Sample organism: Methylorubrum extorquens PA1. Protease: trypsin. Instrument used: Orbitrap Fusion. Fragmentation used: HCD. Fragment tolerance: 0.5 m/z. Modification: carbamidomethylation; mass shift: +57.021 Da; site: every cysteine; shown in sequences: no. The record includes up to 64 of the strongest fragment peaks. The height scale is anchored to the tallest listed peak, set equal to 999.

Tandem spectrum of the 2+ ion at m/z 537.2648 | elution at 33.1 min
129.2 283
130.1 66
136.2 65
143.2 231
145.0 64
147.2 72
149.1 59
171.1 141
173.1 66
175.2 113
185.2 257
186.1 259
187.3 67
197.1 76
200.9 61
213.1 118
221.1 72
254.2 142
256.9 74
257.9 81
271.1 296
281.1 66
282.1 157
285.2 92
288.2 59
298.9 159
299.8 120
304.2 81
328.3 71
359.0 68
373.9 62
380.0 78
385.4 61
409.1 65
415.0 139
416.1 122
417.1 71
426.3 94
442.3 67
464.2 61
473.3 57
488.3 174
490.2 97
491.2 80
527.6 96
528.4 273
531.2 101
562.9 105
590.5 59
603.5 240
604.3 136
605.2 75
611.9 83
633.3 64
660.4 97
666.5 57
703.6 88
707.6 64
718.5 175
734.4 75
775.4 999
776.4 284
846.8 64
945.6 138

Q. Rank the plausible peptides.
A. GAGLGDDAIER
Chance of being right: 99%

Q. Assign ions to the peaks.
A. 775.4 [y7], 271.1 [a4], 776.4 [y7 M+1], 129.2 [b2], 528.4 [parent-H2O++], 186.1 [b3], 603.5 [y5], 718.5 [y6], 488.3 [y4], 945.6 [y9], 175.2 [y1], 304.2 [y2], 328.3 [a5], 473.3 [y9++]

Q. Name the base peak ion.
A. The ion observed at m/z 775.4 is y7. It represents the last 7 residues (GDDAIER), charge 1+.

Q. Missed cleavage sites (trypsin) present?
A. None present.